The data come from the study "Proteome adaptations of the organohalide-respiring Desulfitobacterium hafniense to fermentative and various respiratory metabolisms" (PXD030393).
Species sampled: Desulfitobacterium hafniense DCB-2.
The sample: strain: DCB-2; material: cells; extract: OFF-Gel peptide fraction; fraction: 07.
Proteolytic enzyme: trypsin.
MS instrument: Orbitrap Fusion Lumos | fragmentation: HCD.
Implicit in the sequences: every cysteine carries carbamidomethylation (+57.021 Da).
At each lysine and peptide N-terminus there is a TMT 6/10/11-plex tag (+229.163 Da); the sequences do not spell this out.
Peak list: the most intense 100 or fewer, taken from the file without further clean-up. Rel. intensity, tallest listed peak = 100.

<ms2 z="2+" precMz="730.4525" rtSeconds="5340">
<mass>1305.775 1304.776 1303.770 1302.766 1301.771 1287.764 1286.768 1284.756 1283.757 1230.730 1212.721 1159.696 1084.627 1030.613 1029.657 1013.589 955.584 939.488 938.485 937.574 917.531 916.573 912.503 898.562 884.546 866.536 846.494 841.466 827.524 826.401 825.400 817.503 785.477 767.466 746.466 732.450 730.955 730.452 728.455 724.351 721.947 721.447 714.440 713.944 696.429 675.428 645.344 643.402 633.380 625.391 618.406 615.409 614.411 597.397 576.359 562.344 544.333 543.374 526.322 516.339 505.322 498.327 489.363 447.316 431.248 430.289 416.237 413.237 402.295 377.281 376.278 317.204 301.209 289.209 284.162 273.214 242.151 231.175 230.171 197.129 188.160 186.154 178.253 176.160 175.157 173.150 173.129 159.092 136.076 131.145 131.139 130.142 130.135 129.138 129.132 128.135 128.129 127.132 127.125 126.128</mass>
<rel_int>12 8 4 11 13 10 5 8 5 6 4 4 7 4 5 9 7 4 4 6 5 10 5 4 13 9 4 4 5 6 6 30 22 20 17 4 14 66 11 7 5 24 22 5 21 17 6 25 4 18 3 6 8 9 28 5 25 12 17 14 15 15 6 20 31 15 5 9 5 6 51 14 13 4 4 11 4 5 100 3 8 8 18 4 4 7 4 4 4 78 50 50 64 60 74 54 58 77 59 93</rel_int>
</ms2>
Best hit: SLLANVADAK
Chance of being right: 99%
Modified residues: only the fixed ones
Precursor error: +6.3 ppm
Share of listed intensity explained: 66%
Bond coverage: 9 of 9
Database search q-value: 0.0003
From protein: O-acetylhomoserine/O-acetylserine sulfhydrylase (Dhaf_1146, B8G0Z0)
Peak assignments: reporter = 126.128; reporter = 127.125; reporter = 127.132; reporter = 128.129; reporter = 128.135; reporter = 129.132; reporter = 129.138; reporter = 130.135; reporter = 130.142; reporter = 131.139; reporter = 131.145; cleaved tag = 230.171; cleaved tag isotope = 231.175; a_1 = 289.209; b_1 = 317.204; y_1 = 376.278; y_1 isotope = 377.281; a_2 = 402.295; b_2 = 430.289; y_2 = 447.316; b_3 = 543.374; y_3-H2O = 544.333; y_3 = 562.344; b_4 = 614.411; y_4 = 633.380; y_5-H2O = 714.440; parent-H2O 2+ = 721.447; parent-H2O 2+ isotope = 721.947; b_5 = 728.455; parent 2+ = 730.452; parent 2+ isotope = 730.955; y_5 = 732.450; b_6 = 827.524; y_6 = 846.494; b_7 = 898.562; y_7 = 917.531; b_8 = 1013.589; y_8 = 1030.613; b_9 = 1084.627